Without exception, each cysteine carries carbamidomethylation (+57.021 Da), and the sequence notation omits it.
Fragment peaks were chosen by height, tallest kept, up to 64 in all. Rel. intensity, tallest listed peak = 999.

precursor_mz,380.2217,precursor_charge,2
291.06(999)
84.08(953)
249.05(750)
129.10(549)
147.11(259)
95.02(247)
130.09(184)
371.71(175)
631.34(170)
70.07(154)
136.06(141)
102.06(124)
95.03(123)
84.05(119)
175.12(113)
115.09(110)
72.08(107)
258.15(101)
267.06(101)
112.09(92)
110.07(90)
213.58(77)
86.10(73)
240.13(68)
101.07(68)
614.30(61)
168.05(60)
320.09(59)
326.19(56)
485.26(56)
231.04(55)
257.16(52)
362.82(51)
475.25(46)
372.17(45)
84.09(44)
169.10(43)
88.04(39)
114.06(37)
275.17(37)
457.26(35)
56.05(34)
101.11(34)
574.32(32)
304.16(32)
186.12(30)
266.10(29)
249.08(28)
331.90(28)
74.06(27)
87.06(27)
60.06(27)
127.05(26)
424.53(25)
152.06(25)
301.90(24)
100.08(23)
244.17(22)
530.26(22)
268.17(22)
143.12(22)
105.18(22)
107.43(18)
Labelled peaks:
* 147.11 = y1
* 275.17 = y2
* 475.25 = y4
* 574.32 = y5
* 631.34 = y6
* 186.12 = b2
* 485.26 = b5
* 129.10 = y1-H2O
* 130.09 = y1-NH3
* 257.16 = y2-H2O
* 258.15 = y2-NH3
* 169.10 = b2-NH3
* 268.17 = b3-NH3
* 101.11 = a1
* 371.71 = prec-NH3++
* 72.08 = immonium V
* 84.05 = immonium E-H2O
* 84.08 = immonium K-NH3
* 101.07 = immonium Q
* 102.06 = immonium E
Suggested sequence: KGVAEQK (0.99)
Formula: C32H58N10O11; Theoretical neutral mass: 758.4287 Da; Bond coverage: 5 of 6; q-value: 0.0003; Source protein: DNA-dependent protein kinase catalytic subunit (PRKDC, P78527); Position in protein: 2746-2752; Protein's organism: Homo sapiens; Order not fixed by the main ion series: A4-E5

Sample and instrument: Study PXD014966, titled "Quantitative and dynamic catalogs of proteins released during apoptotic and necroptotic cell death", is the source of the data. The origin of the sample is Homo sapiens. Sample conditions: time: 7 h; method: label-free. For digestion, trypsin was used. Fragmented using HCD.